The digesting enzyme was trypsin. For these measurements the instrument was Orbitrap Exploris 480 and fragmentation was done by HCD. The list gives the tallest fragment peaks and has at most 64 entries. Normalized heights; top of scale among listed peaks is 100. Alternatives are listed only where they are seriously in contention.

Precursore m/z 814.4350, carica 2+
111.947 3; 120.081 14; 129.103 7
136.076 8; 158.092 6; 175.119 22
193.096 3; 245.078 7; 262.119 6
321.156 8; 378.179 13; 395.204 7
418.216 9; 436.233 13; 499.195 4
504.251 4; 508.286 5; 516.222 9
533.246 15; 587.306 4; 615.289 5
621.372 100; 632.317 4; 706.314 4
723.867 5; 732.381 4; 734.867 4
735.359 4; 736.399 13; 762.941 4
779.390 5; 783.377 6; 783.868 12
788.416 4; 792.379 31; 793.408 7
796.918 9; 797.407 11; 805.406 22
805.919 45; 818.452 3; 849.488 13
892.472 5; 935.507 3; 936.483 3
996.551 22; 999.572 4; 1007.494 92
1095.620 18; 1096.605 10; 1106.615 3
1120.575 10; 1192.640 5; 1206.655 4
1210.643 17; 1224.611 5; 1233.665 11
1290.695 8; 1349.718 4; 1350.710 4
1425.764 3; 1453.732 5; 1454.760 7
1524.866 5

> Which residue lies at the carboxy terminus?
Arginine [R].

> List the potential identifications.
FNRDVFIDLLGYR
Confidence: confident
Also possible: -

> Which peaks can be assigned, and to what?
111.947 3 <none>; 120.081 14 <Imm-F>; 129.103 7 <none>
136.076 8 <Imm-Y>; 158.092 6 <y1-NH3>; 175.119 22 <y1>
193.096 3 <none>; 245.078 7 <none>; 262.119 6 <b2>
321.156 8 <y2-NH3>; 378.179 13 <y3-NH3>; 395.204 7 <y3>
418.216 9 <b3>; 436.233 13 <none>; 499.195 4 <none>
504.251 4 <b8++>; 508.286 5 <y4>; 516.222 9 <b4-NH3>
533.246 15 <b4>; 587.306 4 <none>; 615.289 5 <b5-NH3>
621.372 100 <y5>; 632.317 4 <b5>; 706.314 4 <none>
723.867 5 <none>; 732.381 4 <y12-NH3++>; 734.867 4 <none>
735.359 4 <none>; 736.399 13 <y6>; 762.941 4 <none>
779.390 5 <b6>; 783.377 6 <none>; 783.868 12 <none>
788.416 4 <none>; 792.379 31 <none>; 793.408 7 <none>
796.918 9 <none>; 797.407 11 <none>; 805.406 22 <none>
805.919 45 <precursor-NH3++>; 818.452 3 <none>; 849.488 13 <y7>
892.472 5 <b7>; 935.507 3 <none>; 936.483 3 <none>
996.551 22 <y8>; 999.572 4 <none>; 1007.494 92 <b8>
1095.620 18 <y9>; 1096.605 10 <none>; 1106.615 3 <none>
1120.575 10 <b9>; 1192.640 5 <y10-H2O>; 1206.655 4 <none>
1210.643 17 <y10>; 1224.611 5 <none>; 1233.665 11 <b10>
1290.695 8 <b11>; 1349.718 4 <y11-NH3>; 1350.710 4 <none>
1425.764 3 <none>; 1453.732 5 <b12>; 1454.760 7 <none>
1524.866 5 <none>

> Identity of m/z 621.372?
m/z 621.372 is assigned as y5, that is, the last 5 residues (LLGYR), charge 1+.

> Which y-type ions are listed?
y1, y3, y4, y5, y6, y7, y8, y9 and y10.

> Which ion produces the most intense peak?
The peak at m/z 621.372 comes from y5, that is, the last 5 residues (LLGYR), charge 1+.